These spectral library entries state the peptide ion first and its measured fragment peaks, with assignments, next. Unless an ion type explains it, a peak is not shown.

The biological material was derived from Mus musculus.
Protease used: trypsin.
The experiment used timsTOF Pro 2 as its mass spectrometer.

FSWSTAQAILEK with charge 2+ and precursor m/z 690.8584
372.1882 185 <int TAQA> / 389.2396 367 <y3> / 403.1754 170 <b3-H2O> / 490.2030 286 <b4-H2O> / 502.3228 181 <y4> / 573.3650 132 <y5> / 772.4578 483 <y7> / 873.5039 272 <y8> /
960.5356 1000 <y9> / 1146.6202 231 <y10> / 1233.6506 144 <y11>
Estimated probability: 99%

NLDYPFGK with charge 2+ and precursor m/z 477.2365
326.1335 75 <b3-NH3> / 351.1999 412 <y3> / 430.2396 77 <y4-H2O> / 448.2523 1000 <y4> / 465.2104 70 <int YPFG> / 523.2169 43 <int DYPF> / 611.3150 363 <y5> / 726.3411 245 <y6>
Estimated probability: 99%